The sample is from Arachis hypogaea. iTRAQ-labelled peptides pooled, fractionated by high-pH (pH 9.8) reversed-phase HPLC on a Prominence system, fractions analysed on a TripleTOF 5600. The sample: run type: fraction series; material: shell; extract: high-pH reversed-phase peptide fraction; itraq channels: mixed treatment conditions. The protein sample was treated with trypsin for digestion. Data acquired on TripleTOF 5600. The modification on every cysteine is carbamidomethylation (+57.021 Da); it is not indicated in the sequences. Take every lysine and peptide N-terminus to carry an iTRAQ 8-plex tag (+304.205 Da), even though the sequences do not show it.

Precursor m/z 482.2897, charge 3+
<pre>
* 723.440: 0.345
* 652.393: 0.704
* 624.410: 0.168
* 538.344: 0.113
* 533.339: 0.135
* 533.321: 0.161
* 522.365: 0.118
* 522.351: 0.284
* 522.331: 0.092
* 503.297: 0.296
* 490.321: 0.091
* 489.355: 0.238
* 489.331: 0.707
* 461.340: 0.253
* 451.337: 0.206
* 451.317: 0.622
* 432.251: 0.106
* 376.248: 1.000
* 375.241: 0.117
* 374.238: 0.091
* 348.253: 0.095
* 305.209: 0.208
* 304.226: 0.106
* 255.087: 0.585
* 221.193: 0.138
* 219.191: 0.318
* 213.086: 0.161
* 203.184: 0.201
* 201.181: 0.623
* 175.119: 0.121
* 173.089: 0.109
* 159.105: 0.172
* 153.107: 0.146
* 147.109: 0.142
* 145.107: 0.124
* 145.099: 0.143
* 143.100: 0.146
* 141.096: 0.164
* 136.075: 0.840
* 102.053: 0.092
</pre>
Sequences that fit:
1. ALYAAEAK (prob. 0.99)
Mods: only the fixed ones
Error: -5.1 ppm
Matched intensity: 49%
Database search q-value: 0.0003
Stretches of unproven order: A5-E6
Identified fragments: y1 (451.32); y2 (522.35); b1 (376.25); b2 (489.33); b3 (652.39); b4 (723.44); a1 (348.25); a2 (461.34); E immonium (102.05); Y immonium (136.08); cleaved tag (305.21)